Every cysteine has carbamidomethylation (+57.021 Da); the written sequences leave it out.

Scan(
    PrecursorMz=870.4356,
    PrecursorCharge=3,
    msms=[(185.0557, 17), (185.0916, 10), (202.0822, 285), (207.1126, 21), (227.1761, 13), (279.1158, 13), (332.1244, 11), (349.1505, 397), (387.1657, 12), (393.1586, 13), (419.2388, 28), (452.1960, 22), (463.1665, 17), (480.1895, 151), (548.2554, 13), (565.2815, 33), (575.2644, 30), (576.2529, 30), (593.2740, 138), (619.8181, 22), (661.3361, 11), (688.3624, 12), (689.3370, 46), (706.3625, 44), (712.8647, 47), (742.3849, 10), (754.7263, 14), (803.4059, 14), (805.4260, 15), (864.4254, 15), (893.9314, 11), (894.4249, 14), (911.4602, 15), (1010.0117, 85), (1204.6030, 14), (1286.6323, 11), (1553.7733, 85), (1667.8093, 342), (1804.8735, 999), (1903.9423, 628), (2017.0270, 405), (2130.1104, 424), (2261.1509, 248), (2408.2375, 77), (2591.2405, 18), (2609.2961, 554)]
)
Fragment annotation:
  185.0557 b2-NH3
  185.0916 int SP
  202.0822 b2
  227.1761 int LL
  279.1158 int FM
  332.1244 b3-NH3
  349.1505 b3
  393.1586 int NFM
  419.2388 y3
  452.1960 a4
  463.1665 b4-NH3
  480.1895 b4
  565.2815 a5
  575.2644 b5-H2O
  576.2529 b5-NH3
  593.2740 b5
  619.8181 y11++
  689.3370 b6-NH3
  706.3625 b6
  712.8647 y13++
  803.4059 y21+++
  805.4260 b7
  864.4254 precursor-H2O+++
  893.9314 y16-H2O++
  894.4249 y16-NH3++
  1204.6030 y21++
  1553.7733 y14
  1667.8093 y15
  1804.8735 y16
  1903.9423 y17
  2017.0270 y18
  2130.1104 y19
  2261.1509 y20
  2408.2375 y21
  2609.2961 precursor
Top candidate: SNFMLLVHNESVGSSFTSPRPFR
Match confidence: 99%
Monoisotopic mass: 2608.2856 Da
Explained intensity: 96%
Cleavages seen: 11 of 22
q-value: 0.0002
Protein: 3-dehydroquinate synthase (aroB, A0A060HMI7)
Taxon: Nitrososphaera viennensis
Precursor neutral mass: 2608.285 Da
Stretches of unproven order: S1-N2, S11-V12, G13-R20, P21-R23

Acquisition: The sample material stems from Nitrososphaera viennensis EN76. The study examines how the soil ammonia-oxidizing archaeon Nitrososphaera viennensis responds to copper limitation induced by the chelator TETA. Transcriptomics compared copper-limited and copper-replete cultures. Proteomics covered only two copper-limited cultures harvested on day 13, with no control proteomes. Conditions of this sample: strain: EN76; material: cells; treatment: copper limitation (TETA chelator); time: 13 days; extract: TRIzol protein extract. Proteins were digested with trypsin. The instrument in this experiment was Q Exactive Plus. Peaks come from MaxQuant's processed lists, in which most multiply charged fragments are given as 1+.